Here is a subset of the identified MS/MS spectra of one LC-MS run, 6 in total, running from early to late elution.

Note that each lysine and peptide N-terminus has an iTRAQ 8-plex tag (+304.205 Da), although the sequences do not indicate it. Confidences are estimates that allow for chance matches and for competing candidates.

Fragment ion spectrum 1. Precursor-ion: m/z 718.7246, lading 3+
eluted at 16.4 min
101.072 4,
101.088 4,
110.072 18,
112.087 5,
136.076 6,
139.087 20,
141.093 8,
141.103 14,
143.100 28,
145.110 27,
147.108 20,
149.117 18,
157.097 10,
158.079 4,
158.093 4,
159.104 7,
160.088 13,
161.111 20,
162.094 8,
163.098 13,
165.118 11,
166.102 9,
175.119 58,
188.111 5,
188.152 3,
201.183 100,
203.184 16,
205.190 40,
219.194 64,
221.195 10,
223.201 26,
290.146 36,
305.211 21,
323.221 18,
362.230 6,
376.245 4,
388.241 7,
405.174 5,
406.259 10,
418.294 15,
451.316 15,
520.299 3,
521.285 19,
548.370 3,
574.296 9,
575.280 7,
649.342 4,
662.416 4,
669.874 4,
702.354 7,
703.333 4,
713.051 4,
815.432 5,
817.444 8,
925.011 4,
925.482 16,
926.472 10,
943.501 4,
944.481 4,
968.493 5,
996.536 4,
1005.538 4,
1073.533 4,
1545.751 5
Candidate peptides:
#1 TNEKEQLQGLN[Deamidated]DR - very likely
#2 TNEKEQLQGLNDR selected as M+1 - long shot
Fragment annotation, taking the likeliest candidate:
101.072 4 imm Q,
101.088 4 unassigned,
110.072 18 unassigned,
112.087 5 imm R-NH3,
136.076 6 unassigned,
139.087 20 unassigned,
141.093 8 unassigned,
141.103 14 unassigned,
143.100 28 unassigned,
145.110 27 unassigned,
147.108 20 unassigned,
149.117 18 unassigned,
157.097 10 unassigned,
158.079 4 unassigned,
158.093 4 y1-NH3,
159.104 7 unassigned,
160.088 13 unassigned,
161.111 20 unassigned,
162.094 8 unassigned,
163.098 13 unassigned,
165.118 11 unassigned,
166.102 9 unassigned,
175.119 58 y1,
188.111 5 unassigned,
188.152 3 unassigned,
201.183 100 unassigned,
203.184 16 unassigned,
205.190 40 unassigned,
219.194 64 unassigned,
221.195 10 unassigned,
223.201 26 unassigned,
290.146 36 y2,
305.211 21 intact tag,
323.221 18 unassigned,
362.230 6 unassigned,
376.245 4 unassigned,
388.241 7 unassigned,
405.174 5 y3,
406.259 10 b1,
418.294 15 unassigned,
451.316 15 unassigned,
520.299 3 b2,
521.285 19 unassigned,
548.370 3 unassigned,
574.296 9 unassigned,
575.280 7 y5,
649.342 4 b3,
662.416 4 unassigned,
669.874 4 b6(2+),
702.354 7 unassigned,
703.333 4 y6,
713.051 4 parent-NH3(3+),
815.432 5 unassigned,
817.444 8 unassigned,
925.011 4 unassigned,
925.482 16 unassigned,
926.472 10 y8-H2O,
943.501 4 unassigned,
944.481 4 y8,
968.493 5 unassigned,
996.536 4 unassigned,
1005.538 4 unassigned,
1073.533 4 y9,
1545.751 5 unassigned

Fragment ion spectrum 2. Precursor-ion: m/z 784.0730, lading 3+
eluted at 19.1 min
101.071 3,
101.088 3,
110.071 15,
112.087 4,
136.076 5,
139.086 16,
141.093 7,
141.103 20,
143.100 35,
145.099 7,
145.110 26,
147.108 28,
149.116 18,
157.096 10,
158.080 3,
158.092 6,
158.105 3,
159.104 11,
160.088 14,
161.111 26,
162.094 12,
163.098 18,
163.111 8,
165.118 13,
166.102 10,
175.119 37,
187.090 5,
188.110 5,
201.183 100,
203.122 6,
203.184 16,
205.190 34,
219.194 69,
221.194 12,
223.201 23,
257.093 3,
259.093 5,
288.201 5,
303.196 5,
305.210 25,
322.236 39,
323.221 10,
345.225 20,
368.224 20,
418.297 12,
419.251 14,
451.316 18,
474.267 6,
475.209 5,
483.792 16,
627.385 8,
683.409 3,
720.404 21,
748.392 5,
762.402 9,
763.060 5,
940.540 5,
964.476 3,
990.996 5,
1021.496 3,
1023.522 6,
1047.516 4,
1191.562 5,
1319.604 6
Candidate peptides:
#1 NKDQGSM[Oxidation]EDFVEGLR selected as M+1 - very likely
Fragment annotation:
101.071 3 imm Q,
101.088 3 unassigned,
110.071 15 unassigned,
112.087 4 imm R-NH3,
136.076 5 unassigned,
139.086 16 unassigned,
141.093 7 unassigned,
141.103 20 unassigned,
143.100 35 unassigned,
145.099 7 unassigned,
145.110 26 unassigned,
147.108 28 unassigned,
149.116 18 unassigned,
157.096 10 unassigned,
158.080 3 unassigned,
158.092 6 y1-NH3,
158.105 3 unassigned,
159.104 11 unassigned,
160.088 14 unassigned,
161.111 26 unassigned,
162.094 12 unassigned,
163.098 18 unassigned,
163.111 8 unassigned,
165.118 13 unassigned,
166.102 10 unassigned,
175.119 37 y1,
187.090 5 unassigned,
188.110 5 unassigned,
201.183 100 unassigned,
203.122 6 unassigned,
203.184 16 unassigned,
205.190 34 unassigned,
219.194 69 unassigned,
221.194 12 unassigned,
223.201 23 unassigned,
257.093 3 unassigned,
259.093 5 unassigned,
288.201 5 y2,
303.196 5 unassigned,
305.210 25 intact tag,
322.236 39 unassigned,
323.221 10 unassigned,
345.225 20 y3,
368.224 20 unassigned,
418.297 12 unassigned,
419.251 14 b1,
451.316 18 unassigned,
474.267 6 y4,
475.209 5 unassigned,
483.792 16 b3(2+),
627.385 8 unassigned,
683.409 3 unassigned,
720.404 21 y6,
748.392 5 unassigned,
762.402 9 parent-CH4SO(3+),
763.060 5 unassigned,
940.540 5 unassigned,
964.476 3 y8,
990.996 5 unassigned,
1021.496 3 unassigned,
1023.522 6 unassigned,
1047.516 4 y9-CH4SO,
1191.562 5 y11-CH4SO,
1319.604 6 unassigned

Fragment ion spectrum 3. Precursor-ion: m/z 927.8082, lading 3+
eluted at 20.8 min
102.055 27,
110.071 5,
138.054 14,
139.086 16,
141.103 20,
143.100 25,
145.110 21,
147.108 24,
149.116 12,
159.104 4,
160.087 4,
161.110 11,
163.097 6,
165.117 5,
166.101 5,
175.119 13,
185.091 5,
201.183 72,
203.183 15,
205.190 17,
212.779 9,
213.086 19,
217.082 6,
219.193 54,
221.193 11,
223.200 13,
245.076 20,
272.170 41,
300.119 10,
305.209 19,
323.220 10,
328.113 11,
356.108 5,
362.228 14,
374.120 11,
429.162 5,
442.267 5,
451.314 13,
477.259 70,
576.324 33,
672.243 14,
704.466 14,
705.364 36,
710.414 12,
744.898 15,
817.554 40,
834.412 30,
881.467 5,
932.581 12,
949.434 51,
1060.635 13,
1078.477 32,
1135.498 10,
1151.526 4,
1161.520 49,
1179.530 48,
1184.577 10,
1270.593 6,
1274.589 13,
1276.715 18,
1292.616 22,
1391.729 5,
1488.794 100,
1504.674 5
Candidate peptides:
#1 GDVEEDETIPDSEQDIKPR selected as M+1 - near certain
Fragment annotation:
102.055 27 imm E,
110.071 5 unassigned,
138.054 14 unassigned,
139.086 16 unassigned,
141.103 20 unassigned,
143.100 25 unassigned,
145.110 21 unassigned,
147.108 24 unassigned,
149.116 12 unassigned,
159.104 4 unassigned,
160.087 4 unassigned,
161.110 11 unassigned,
163.097 6 unassigned,
165.117 5 unassigned,
166.101 5 unassigned,
175.119 13 y1,
185.091 5 int PD-CO,
201.183 72 unassigned,
203.183 15 unassigned,
205.190 17 unassigned,
212.779 9 unassigned,
213.086 19 int PD,
217.082 6 int SE,
219.193 54 unassigned,
221.193 11 unassigned,
223.200 13 unassigned,
245.076 20 int ED,
272.170 41 y2,
300.119 10 int PDS,
305.209 19 intact tag,
323.220 10 unassigned,
328.113 11 unassigned,
356.108 5 int EED-H2O,
362.228 14 b1,
374.120 11 int EED,
429.162 5 int PDSE,
442.267 5 unassigned,
451.314 13 unassigned,
477.259 70 b2,
576.324 33 b3,
672.243 14 int PDSEQD,
704.466 14 y3,
705.364 36 b4,
710.414 12 unassigned,
744.898 15 y10(2+),
817.554 40 y4,
834.412 30 b5,
881.467 5 unassigned,
932.581 12 y5,
949.434 51 b6,
1060.635 13 y6,
1078.477 32 b7,
1135.498 10 unassigned,
1151.526 4 a8,
1161.520 49 b8-H2O,
1179.530 48 b8,
1184.577 10 unassigned,
1270.593 6 unassigned,
1274.589 13 b9-H2O,
1276.715 18 y8,
1292.616 22 b9,
1391.729 5 y9,
1488.794 100 y10,
1504.674 5 b11

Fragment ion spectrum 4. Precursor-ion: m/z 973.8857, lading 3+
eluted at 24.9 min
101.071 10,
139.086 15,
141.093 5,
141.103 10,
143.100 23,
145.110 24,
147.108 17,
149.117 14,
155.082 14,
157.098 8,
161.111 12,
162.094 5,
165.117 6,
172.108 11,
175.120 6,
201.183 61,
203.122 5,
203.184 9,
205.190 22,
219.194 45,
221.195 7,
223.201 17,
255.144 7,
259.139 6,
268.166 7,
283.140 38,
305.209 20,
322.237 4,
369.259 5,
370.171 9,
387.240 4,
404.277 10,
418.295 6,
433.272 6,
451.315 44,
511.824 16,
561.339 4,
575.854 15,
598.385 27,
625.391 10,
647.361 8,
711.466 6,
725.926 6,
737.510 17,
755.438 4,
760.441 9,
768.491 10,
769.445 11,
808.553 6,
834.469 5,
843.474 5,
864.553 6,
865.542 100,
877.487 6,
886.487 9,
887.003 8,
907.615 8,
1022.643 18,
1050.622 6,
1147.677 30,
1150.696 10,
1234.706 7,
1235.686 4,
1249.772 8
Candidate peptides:
#1 KAVDQVSGGSFSPGQPGLFK selected as M+1 - near certain
Fragment annotation:
101.071 10 imm Q,
139.086 15 unassigned,
141.093 5 unassigned,
141.103 10 unassigned,
143.100 23 unassigned,
145.110 24 unassigned,
147.108 17 unassigned,
149.117 14 unassigned,
155.082 14 int PG,
157.098 8 unassigned,
161.111 12 unassigned,
162.094 5 unassigned,
165.117 6 unassigned,
172.108 11 unassigned,
175.120 6 unassigned,
201.183 61 unassigned,
203.122 5 unassigned,
203.184 9 unassigned,
205.190 22 unassigned,
219.194 45 unassigned,
221.195 7 unassigned,
223.201 17 unassigned,
255.144 7 unassigned,
259.139 6 unassigned,
268.166 7 int PGL,
283.140 38 int PGQ,
305.209 20 intact tag,
322.237 4 unassigned,
369.259 5 b1(2+),
370.171 9 int SPGQ,
387.240 4 unassigned,
404.277 10 unassigned,
418.295 6 unassigned,
433.272 6 y5(2+),
451.315 44 y1,
511.824 16 b4(2+),
561.339 4 unassigned,
575.854 15 b5(2+),
598.385 27 y2,
625.391 10 b6(2+),
647.361 8 unassigned,
711.466 6 y3,
725.926 6 b9(2+),
737.510 17 b1,
755.438 4 unassigned,
760.441 9 b10-H2O(2+),
768.491 10 y4,
769.445 11 b10(2+),
808.553 6 b2,
834.469 5 b11-NH3(2+),
843.474 5 unassigned,
864.553 6 unassigned,
865.542 100 y5,
877.487 6 b12-H2O(2+),
886.487 9 b12(2+),
887.003 8 unassigned,
907.615 8 b3,
1022.643 18 b4,
1050.622 6 y7,
1147.677 30 y8,
1150.696 10 b5,
1234.706 7 y9,
1235.686 4 unassigned,
1249.772 8 b6

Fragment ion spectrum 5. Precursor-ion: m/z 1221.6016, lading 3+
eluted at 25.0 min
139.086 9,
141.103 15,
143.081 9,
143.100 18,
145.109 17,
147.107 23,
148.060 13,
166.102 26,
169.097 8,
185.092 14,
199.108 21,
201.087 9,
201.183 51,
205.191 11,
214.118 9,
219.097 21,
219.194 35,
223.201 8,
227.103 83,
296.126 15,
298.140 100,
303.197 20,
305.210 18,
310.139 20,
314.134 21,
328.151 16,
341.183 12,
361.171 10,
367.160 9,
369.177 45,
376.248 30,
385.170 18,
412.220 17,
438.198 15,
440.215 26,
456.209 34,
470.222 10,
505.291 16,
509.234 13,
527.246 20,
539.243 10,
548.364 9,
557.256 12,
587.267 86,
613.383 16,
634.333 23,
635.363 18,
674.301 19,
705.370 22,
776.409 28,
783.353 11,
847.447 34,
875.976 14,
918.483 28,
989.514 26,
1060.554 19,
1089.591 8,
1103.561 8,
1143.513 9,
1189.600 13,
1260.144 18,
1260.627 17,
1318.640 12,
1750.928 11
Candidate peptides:
#1 AEEAAAAAAEEKPAEASPSEPETAASPEAAAE selected as M+1 - near certain
Fragment annotation:
139.086 9 unassigned,
141.103 15 unassigned,
143.081 9 unassigned,
143.100 18 unassigned,
145.109 17 unassigned,
147.107 23 unassigned,
148.060 13 y1,
166.102 26 unassigned,
169.097 8 unassigned,
185.092 14 unassigned,
199.108 21 unassigned,
201.087 9 y2-H2O,
201.183 51 unassigned,
205.191 11 unassigned,
214.118 9 int AAA,
219.097 21 y2,
219.194 35 unassigned,
223.201 8 unassigned,
227.103 83 unassigned,
296.126 15 int PSE-H2O,
298.140 100 int PAE,
303.197 20 unassigned,
305.210 18 intact tag,
310.139 20 int PET-H2O,
314.134 21 int PSE,
328.151 16 int PET,
341.183 12 unassigned,
361.171 10 y4,
367.160 9 unassigned,
369.177 45 int PAEA,
376.248 30 b1,
385.170 18 int EASP,
412.220 17 unassigned,
438.198 15 unassigned,
440.215 26 int PEAAA,
456.209 34 int PAEAS,
470.222 10 int PETAA,
505.291 16 b2,
509.234 13 unassigned,
527.246 20 unassigned,
539.243 10 unassigned,
548.364 9 unassigned,
557.256 12 int PETAAS,
587.267 86 y6,
613.383 16 unassigned,
634.333 23 b3,
635.363 18 unassigned,
674.301 19 y7,
705.370 22 b4,
776.409 28 b5,
783.353 11 unassigned,
847.447 34 b6,
875.976 14 b12(2+),
918.483 28 b7,
989.514 26 b8,
1060.554 19 b9,
1089.591 8 unassigned,
1103.561 8 b17(2+),
1143.513 9 y12,
1189.600 13 b10,
1260.144 18 b20(2+),
1260.627 17 unassigned,
1318.640 12 b11,
1750.928 11 b12

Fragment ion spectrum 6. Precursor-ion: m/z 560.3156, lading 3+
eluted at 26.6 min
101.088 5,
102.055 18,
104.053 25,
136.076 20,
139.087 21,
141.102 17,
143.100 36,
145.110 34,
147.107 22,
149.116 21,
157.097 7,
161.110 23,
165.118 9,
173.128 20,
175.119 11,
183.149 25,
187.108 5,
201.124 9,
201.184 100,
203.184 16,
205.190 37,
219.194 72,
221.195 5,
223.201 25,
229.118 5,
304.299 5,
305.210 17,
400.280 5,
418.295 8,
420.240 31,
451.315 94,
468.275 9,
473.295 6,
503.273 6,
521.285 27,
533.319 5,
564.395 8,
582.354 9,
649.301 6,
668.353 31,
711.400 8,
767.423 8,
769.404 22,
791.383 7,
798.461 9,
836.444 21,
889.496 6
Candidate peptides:
#1 DTFVSIEMK selected as M+1 - near certain
Fragment annotation:
101.088 5 unassigned,
102.055 18 imm E,
104.053 25 imm M,
136.076 20 unassigned,
139.087 21 unassigned,
141.102 17 unassigned,
143.100 36 unassigned,
145.110 34 unassigned,
147.107 22 unassigned,
149.116 21 unassigned,
157.097 7 unassigned,
161.110 23 unassigned,
165.118 9 unassigned,
173.128 20 unassigned,
175.119 11 unassigned,
183.149 25 unassigned,
187.108 5 unassigned,
201.124 9 unassigned,
201.184 100 unassigned,
203.184 16 unassigned,
205.190 37 unassigned,
219.194 72 unassigned,
221.195 5 unassigned,
223.201 25 unassigned,
229.118 5 unassigned,
304.299 5 unassigned,
305.210 17 intact tag,
400.280 5 unassigned,
418.295 8 unassigned,
420.240 31 b1,
451.315 94 y1,
468.275 9 unassigned,
473.295 6 unassigned,
503.273 6 b2-H2O,
521.285 27 b2,
533.319 5 unassigned,
564.395 8 unassigned,
582.354 9 y2,
649.301 6 unassigned,
668.353 31 b3,
711.400 8 y3,
767.423 8 b4,
769.404 22 unassigned,
791.383 7 unassigned,
798.461 9 unassigned,
836.444 21 b5-H2O,
889.496 6 unassigned

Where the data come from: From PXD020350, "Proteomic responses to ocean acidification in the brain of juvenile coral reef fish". The material is from Acanthochromis polyacanthus. Whole brain proteins from AllPrep flow-through, acetone precipitated, urea lysis, trypsin digestion, Sep-Pak desalting, iTRAQ 8-plex labelling of pooled samples, SCX fractionation into 15 fractions, nanoLC-MS/MS on Q Exactive HF, positive mode, top-10 HCD, three technical replicates. Sample details: material: whole brain; time: juvenile, 5 weeks old; extract: protein, tryptic peptides, SCX fractionated; mixed channels: control and elevated CO2 (short-term, long-term, inter-generational) for sensitive and tolerant parental phenotypes. Digestion enzyme: trypsin. Instrument = Q Exactive HF.